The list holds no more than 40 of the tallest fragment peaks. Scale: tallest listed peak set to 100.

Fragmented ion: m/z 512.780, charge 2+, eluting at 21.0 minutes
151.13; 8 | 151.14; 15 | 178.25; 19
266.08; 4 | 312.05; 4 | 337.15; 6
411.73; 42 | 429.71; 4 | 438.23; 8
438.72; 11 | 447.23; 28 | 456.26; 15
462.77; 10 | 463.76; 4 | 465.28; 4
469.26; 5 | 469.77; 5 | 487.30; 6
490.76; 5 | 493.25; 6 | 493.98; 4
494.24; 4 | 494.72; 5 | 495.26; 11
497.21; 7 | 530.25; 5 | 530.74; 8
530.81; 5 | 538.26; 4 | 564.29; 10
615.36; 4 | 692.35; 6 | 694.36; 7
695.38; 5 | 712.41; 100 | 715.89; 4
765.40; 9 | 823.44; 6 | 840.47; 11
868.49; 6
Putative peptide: SPQPQRAQL, 99%
Modified residues: none; Molecular formula: C43H73N15O14; Calculated mass: 1023.5461 Da; Matched intensity: 47%; Backbone bonds with an ion: 7 of 8; Source protein: Stromal interaction molecule 2 (STIM2, Q9P246); Location: 523-531; Organism: Homo sapiens; Precursor neutral mass: 1023.545 Da; Order not shown by the fragments: P4-Q5
Assigned peaks:
151.13; 8 (none) | 151.14; 15 (none) | 178.25; 19 (none)
266.08; 4 (none) | 312.05; 4 (none) | 337.15; 6 (none)
411.73; 42 (none) | 429.71; 4 (none) | 438.23; 8 (b8-H2O^2+)
438.72; 11 (b8-NH3^2+) | 447.23; 28 (b8^2+) | 456.26; 15 (none)
462.77; 10 (none) | 463.76; 4 (none) | 465.28; 4 (none)
469.26; 5 (y8^2+) | 469.77; 5 (y8^2+ isotope) | 487.30; 6 (y4)
490.76; 5 (none) | 493.25; 6 (none) | 493.98; 4 (none)
494.24; 4 (none) | 494.72; 5 (none) | 495.26; 11 (none)
497.21; 7 (none) | 530.25; 5 (none) | 530.74; 8 (none)
530.81; 5 (none) | 538.26; 4 (b5) | 564.29; 10 (none)
615.36; 4 (none) | 692.35; 6 (none) | 694.36; 7 (b6)
695.38; 5 (y6-NH3) | 712.41; 100 (y6) | 715.89; 4 (none)
765.40; 9 (b7) | 823.44; 6 (y7-NH3) | 840.47; 11 (y7)
868.49; 6 (none)

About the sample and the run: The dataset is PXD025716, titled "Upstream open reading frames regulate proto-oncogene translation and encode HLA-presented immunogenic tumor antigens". The material is from Homo sapiens. Sample conditions: material: CD34-enriched hematopoietic progenitor cells from mobilized blood; clinical group: benign (no hematological malignancy); extract: HLA class I peptides (W6/32 immunoaffinity); method: nano-LC-MS/MS, Orbitrap Fusion Lumos, CID, positive. Proteolytic digestion was not part of the sample preparation. The fragments were produced by CID.